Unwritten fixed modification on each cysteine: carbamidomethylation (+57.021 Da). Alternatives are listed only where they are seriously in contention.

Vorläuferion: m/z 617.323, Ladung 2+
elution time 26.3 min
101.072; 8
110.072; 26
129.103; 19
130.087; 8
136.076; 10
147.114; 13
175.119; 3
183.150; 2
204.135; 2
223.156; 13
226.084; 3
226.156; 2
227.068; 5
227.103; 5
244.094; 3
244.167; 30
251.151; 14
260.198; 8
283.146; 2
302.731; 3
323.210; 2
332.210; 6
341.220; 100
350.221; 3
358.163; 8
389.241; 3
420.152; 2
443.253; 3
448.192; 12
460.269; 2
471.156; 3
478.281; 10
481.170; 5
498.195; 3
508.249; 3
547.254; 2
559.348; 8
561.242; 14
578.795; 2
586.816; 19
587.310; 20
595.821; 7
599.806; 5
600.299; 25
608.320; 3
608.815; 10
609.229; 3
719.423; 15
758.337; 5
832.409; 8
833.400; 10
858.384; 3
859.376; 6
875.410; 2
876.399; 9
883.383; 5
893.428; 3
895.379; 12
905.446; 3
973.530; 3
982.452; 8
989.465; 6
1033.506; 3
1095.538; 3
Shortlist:
1. QDN[Deamidated]RQIHPPK, 85%
2. QDNRQ[Deamidated]IHPPK, 10%
The peaks do not settle the modification site.
Modifications: deamidation on N3; Molecular formula: C52H84N18O17; Matched intensity: 54%; Protein: Sciellin (SCEL, O95171); Organism: Homo sapiens
Interpreted peaks, taking the likeliest candidate: a1 (101.072), H immonium (110.072), y1-18 (129.103), y1-17 (130.087), y1 (147.114), internal IH-28 (223.156), b2-18 (226.084), y2-18 (226.156), b2-17 (227.068), b2 (244.094), y2 (244.167), internal IH (251.151), y3-18 (323.210), y3 (341.220), y4-18 (460.269), y4 (478.281), b4-17 (498.195), p-18^2+ (608.320), p-17^2+ (608.815), y6 (719.423), b7-18 (875.410), b7-17 (876.399), b7 (893.428), y8-17 (973.530)

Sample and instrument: organism=Homo sapiens. Sample details: material: saliva; clinical group: healthy. Protein digestion was performed with trypsin. Acquired with HCD fragmentation.